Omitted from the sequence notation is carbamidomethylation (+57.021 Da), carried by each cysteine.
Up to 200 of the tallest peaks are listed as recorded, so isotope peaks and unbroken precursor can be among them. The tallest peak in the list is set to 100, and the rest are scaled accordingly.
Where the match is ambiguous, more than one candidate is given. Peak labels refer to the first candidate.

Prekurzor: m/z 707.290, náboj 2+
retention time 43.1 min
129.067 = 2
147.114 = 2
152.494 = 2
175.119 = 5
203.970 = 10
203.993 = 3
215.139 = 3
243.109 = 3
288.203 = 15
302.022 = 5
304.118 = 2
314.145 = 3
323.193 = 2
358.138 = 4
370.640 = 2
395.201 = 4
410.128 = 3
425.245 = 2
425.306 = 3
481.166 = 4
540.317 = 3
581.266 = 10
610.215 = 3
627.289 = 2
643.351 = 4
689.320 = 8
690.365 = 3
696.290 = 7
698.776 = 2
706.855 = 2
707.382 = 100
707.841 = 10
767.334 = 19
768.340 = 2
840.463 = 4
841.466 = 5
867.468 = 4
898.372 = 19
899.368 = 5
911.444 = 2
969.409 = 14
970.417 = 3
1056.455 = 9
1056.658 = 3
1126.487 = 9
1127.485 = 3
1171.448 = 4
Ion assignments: b2 = 129.067, y1 = 175.119, b3 = 243.109, b4 = 358.138, y3 = 395.201, y5 = 581.266, y6 = 696.290, parent-NH3++ = 698.776, y7 = 767.334, y7 13C = 768.340, y8 = 898.372, y8 13C = 899.368, y9 = 969.409, y9 13C = 970.417, y10 = 1056.455, y11 = 1171.448
Top hit: AGNDSAMADGEGYR (prob. 99%)
Modifications: none
Elemental formula: C55H84N18O24S
Calculated mass: 1412.5627 Da
Matched intensity: 33%
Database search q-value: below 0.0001
Order taken from the database: A1-G2, G10-E11, G12-Y13

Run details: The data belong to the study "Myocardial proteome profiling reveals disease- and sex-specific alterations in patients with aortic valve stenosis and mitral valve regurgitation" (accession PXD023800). Species sampled: Homo sapiens. Recorded for this sample: run type: pooled QC; method: Q Exactive HF-X, label-free data-dependent acquisition, unfractionated. Protease: trypsin. Which fragmentation method? HCD.